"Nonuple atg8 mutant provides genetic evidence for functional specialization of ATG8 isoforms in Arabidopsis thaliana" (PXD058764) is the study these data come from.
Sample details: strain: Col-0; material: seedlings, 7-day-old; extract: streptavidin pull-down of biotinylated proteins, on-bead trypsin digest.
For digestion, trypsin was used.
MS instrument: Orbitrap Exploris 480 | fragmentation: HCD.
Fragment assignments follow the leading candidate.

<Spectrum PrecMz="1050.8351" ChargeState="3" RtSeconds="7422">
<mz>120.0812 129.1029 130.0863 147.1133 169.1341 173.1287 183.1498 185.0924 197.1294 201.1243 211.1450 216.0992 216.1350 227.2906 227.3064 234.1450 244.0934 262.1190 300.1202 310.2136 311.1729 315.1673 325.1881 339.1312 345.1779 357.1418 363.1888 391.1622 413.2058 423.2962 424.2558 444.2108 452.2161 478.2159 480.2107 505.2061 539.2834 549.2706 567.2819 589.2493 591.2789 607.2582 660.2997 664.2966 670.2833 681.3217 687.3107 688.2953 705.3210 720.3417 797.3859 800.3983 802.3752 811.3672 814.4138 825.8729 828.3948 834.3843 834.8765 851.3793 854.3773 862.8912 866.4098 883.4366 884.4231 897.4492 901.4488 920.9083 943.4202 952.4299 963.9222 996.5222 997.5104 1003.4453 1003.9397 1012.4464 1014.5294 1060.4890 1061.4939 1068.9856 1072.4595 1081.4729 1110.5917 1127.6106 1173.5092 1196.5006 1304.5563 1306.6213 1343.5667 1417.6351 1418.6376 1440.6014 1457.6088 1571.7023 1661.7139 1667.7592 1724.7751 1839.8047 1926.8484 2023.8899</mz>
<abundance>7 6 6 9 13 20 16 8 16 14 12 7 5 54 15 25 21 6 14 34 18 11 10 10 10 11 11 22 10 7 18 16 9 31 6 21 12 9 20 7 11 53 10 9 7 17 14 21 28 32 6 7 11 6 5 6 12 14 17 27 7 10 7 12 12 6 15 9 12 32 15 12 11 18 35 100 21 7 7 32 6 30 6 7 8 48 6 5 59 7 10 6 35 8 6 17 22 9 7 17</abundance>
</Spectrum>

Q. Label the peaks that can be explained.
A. y1 147.1133 | y2 234.1450 | y3 363.1888 | y4 478.2159 | y5 607.2582 | y6 720.3417 | y7 851.3793 | y8 952.4299 | y9 1081.4729 | y10 1196.5006 | y11 1343.5667 | y12 1457.6088 | y14 1667.7592 | y14++ 834.3843 | y15 1724.7751 | y15++ 862.8912 | y16 1839.8047 | y17 1926.8484 | y17++ 963.9222 | y18 2023.8899 | y18++ 1012.4464 | y19++ 1068.9856 | b2 201.1243 | b3 315.1673 | b4 444.2108 | b5 591.2789 | b6 705.3210 | b7 802.3752 | b8 901.4488 | b9 1014.5294 | b10 1127.6106 | y1-H2O 129.1029 | y1-NH3 130.0863 | y2-H2O 216.1350 | y3-H2O 345.1779 | y5-H2O 589.2493 | y12-NH3 1440.6014 | y14-NH3++ 825.8729 | y15-NH3++ 854.3773 | y18-H2O++ 1003.4453 | y18-NH3++ 1003.9397 | y19-NH3++ 1060.4890 | b6-H2O 687.3107 | b6-NH3 688.2953 | b8-H2O 883.4366 | b8-NH3 884.4231 | b9-H2O 996.5222 | b9-NH3 997.5104 | b10-NH3 1110.5917 | a2 173.1287 | PV-CO internal 169.1341 | IP-CO internal 183.1498 | PS internal 185.0924 | PV internal 197.1294 | IP internal 211.1450 | NE-CO internal 216.0992 | NE internal 244.0934 | FN internal 262.1190 | PSN(+0.98) internal 300.1202 | PVI internal 310.2136 | NPV internal 311.1729 | PLN internal 325.1881 | PSN(+0.98)G internal 357.1418 | NEF internal 391.1622 | IPSN(+0.98) internal 413.2058 | PVII internal 423.2962 | NPVI internal 424.2558 | NEFN internal 505.2061 | PSN(+0.98)GPL internal 567.2819 | Imm-F 120.0812

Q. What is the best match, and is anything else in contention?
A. TVNEFNPVIIPSN(+0.98)GPLNFDETMIEDESK (confidence 98%)

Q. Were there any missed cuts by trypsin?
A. Missed cleavages: none.

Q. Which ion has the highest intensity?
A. The identity of the m/z 1012.4464 peak is y18++: the last 18 residues (PSNGPLNFDETMIEDESK), charge 2+.

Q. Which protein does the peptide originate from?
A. Guanine nucleotide-binding protein-like NSN1 (NSN1, Q9M8Z5), residues 445 to 472 (shared; other genes: 2).